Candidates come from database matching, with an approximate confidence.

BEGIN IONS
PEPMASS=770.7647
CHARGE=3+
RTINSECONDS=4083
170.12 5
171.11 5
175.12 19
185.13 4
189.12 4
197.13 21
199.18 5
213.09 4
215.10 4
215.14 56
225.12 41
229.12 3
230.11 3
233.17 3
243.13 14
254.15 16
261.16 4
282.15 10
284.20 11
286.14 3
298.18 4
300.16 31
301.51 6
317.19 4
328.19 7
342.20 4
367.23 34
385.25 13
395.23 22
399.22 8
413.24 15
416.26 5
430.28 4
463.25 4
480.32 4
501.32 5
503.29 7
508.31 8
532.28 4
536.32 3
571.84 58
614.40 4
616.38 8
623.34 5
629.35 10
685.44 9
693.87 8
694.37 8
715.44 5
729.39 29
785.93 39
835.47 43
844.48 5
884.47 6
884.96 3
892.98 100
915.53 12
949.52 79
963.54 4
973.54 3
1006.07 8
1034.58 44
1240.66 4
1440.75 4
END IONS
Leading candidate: unknown

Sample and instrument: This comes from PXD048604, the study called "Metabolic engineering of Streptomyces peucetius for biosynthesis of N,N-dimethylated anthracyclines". Material from Streptomyces peucetius subsp. caesius was analysed. Enzyme: trypsin. Acquisition: HCD on Q Exactive HF.